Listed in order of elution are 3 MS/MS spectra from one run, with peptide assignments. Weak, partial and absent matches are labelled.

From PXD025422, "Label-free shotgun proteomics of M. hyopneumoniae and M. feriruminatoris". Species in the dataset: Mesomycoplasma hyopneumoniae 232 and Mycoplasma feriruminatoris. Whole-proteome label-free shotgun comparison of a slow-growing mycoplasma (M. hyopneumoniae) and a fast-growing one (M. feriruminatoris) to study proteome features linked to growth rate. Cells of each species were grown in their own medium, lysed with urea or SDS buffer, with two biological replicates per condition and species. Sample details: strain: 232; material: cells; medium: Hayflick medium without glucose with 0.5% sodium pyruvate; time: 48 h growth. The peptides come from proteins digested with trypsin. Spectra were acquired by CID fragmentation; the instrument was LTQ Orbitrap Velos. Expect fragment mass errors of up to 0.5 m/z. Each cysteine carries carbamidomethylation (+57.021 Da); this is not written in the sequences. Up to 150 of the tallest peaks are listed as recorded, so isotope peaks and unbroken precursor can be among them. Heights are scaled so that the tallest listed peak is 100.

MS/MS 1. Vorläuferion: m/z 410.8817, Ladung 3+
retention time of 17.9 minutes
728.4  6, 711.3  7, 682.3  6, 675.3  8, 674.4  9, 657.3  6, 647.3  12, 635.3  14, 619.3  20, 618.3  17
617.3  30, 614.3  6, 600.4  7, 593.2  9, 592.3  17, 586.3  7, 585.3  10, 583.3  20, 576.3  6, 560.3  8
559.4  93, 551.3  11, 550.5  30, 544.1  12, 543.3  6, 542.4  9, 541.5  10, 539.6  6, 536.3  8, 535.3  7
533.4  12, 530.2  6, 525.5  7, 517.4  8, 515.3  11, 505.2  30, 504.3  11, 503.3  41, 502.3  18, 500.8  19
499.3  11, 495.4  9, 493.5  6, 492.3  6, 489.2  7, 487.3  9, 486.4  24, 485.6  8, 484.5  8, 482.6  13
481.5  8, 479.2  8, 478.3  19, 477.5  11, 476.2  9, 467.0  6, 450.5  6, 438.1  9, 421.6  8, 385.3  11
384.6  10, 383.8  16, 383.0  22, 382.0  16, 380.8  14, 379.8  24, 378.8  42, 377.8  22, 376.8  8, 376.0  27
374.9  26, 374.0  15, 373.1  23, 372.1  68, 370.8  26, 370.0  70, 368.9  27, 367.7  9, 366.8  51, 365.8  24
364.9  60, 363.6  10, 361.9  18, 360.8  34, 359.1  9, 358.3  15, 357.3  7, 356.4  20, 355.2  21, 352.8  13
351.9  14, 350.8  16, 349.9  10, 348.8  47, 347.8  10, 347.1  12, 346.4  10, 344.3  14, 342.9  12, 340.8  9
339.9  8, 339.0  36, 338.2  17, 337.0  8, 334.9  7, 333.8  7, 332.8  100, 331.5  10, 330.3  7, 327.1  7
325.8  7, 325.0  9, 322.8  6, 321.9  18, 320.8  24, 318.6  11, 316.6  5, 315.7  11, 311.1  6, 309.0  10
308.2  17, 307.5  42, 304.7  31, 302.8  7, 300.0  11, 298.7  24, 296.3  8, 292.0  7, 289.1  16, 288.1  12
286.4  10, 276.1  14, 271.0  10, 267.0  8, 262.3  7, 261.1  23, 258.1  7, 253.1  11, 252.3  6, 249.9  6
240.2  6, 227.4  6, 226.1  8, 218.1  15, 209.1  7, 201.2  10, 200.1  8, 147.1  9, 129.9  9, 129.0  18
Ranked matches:
  IKQEN(deam)NLENK (confidence 0.50)
  IKQENN(deam)LENK (confidence 0.45)
Same sequence; the site is what is uncertain.
Observed mass: 1229.623 Da
Fragment annotation for the leading candidate: 147.1 -> y1+ | 261.1 -> y2+ | 307.5 -> b5++ | 364.9 -> b6++ | 366.8 -> y6++ | 495.4 -> y8++ | 499.3 -> b4+ | 503.3 -> y4+ | 504.3 -> y4+ iso1 | 559.4 -> y9++ | 614.3 -> b5+ | 617.3 -> y5+ | 728.4 -> b6+

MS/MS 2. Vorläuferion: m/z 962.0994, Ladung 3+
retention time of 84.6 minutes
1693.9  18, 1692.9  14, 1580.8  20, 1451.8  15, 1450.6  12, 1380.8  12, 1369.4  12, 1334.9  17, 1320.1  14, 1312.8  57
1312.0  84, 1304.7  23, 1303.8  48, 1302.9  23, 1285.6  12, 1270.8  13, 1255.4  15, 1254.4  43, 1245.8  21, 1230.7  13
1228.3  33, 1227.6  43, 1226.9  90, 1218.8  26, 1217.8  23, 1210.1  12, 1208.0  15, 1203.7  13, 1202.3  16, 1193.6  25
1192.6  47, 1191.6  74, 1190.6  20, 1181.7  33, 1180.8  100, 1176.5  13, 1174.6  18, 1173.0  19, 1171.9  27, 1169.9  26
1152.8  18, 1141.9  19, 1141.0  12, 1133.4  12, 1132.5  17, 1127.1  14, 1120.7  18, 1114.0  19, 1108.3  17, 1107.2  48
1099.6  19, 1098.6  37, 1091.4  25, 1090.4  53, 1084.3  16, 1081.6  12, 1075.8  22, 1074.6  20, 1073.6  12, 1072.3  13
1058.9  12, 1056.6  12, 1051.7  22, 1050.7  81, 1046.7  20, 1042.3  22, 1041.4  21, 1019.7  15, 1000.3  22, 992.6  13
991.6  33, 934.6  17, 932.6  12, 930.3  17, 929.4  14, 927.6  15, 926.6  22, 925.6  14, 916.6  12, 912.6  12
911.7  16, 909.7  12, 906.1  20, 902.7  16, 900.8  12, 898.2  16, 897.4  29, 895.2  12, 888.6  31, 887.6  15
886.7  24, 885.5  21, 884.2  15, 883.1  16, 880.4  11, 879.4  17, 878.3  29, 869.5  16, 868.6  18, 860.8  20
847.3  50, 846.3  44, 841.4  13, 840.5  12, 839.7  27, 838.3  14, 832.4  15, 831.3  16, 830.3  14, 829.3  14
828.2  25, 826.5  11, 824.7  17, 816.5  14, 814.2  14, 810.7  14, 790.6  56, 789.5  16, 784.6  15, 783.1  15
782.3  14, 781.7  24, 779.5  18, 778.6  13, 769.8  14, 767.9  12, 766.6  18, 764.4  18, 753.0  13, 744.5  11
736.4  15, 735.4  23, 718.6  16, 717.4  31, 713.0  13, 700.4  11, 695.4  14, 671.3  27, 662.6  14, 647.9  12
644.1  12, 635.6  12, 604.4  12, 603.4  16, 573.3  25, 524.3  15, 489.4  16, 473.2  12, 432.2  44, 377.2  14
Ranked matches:
  NFDFFITADHGN(deam)AELTEDENGNPSTK (confidence 0.65)
  NFDFFITADHGNAELTEDENGNPSTK via the M+1 peak (confidence 0.20)
The 1 Da shift has two readings: isotope or deamidation.
Observed mass: 2883.276 Da
Fragment annotation for the leading candidate: 377.2 -> b3+ | 432.2 -> y4+ | 717.4 -> y13++ or y7+ | 753.0 -> y14++ | 790.6 -> b14++ | 846.3 -> y8+ | 847.3 -> b15++ | 1000.3 -> y19++ | 1050.7 -> y20++ | 1090.4 -> y10+ | 1091.4 -> y10+ iso1 | 1107.2 -> y21++ | 1169.9 -> b21++ | 1180.8 -> y22++ | 1191.6 -> y11+ | 1192.6 -> y11+ iso1 | 1226.9 -> b22++ | 1254.4 -> y23++ | 1312.0 -> y24++

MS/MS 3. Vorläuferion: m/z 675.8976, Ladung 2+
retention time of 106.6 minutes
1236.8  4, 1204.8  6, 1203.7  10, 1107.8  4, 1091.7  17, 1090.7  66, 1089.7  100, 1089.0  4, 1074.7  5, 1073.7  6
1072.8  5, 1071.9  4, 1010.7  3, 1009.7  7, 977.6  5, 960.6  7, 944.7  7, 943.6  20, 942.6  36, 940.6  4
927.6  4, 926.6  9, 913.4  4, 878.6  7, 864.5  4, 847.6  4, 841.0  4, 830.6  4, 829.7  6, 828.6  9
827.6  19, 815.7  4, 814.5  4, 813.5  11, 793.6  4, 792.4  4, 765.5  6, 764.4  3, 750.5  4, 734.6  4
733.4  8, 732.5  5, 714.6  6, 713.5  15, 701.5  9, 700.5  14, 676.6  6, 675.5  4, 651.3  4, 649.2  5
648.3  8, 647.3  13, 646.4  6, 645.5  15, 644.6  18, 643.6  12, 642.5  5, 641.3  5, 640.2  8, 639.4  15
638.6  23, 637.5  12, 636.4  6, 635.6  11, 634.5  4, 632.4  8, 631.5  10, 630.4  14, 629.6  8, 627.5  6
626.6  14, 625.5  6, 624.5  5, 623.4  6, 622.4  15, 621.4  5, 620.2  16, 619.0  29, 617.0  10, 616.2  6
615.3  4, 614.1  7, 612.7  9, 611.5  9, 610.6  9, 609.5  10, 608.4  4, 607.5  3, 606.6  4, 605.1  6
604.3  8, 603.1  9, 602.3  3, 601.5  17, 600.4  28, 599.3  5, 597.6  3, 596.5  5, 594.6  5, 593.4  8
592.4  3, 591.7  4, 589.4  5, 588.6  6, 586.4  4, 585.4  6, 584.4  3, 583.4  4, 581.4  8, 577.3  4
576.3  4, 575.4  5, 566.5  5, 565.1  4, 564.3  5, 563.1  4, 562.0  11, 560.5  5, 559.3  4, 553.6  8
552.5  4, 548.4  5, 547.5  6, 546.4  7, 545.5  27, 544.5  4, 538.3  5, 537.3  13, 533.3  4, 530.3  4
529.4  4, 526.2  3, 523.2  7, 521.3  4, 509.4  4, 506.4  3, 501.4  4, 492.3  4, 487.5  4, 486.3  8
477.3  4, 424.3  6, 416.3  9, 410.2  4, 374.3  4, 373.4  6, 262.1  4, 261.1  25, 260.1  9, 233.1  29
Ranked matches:
  IFFDNLNLLIK via the M+1 peak (confidence 0.99)
PTMs: none | Formula: C66H104N14O16 | Calculated monoisotopic mass: 1348.7755 Da | Share of listed intensity explained: 33% | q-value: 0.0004 | Observed mass: 1349.781 Da (M+1 peak)
Fragment annotation: 233.1 -> a2+ | 260.1 -> y2+ | 261.1 -> b2+ | 373.4 -> y3+ | 486.3 -> y4+ | 523.2 -> b4+ | 545.5 -> y9++ | 600.4 -> y5+ | 619.0 -> y10++ | 637.5 -> b5+ | 713.5 -> y6+ | 714.6 -> y6+ iso1 | 733.4 -> b6-NH3+ | 734.6 -> b6-NH3+ iso1 | 750.5 -> b6+ | 827.6 -> y7+ | 828.6 -> y7+ iso1 | 864.5 -> b7+ | 942.6 -> y8+ | 943.6 -> y8+ iso1 | 977.6 -> b8+ | 1089.7 -> y9+ | 1203.7 -> b10+ | 1204.8 -> b10+ iso1 | 1236.8 -> y10+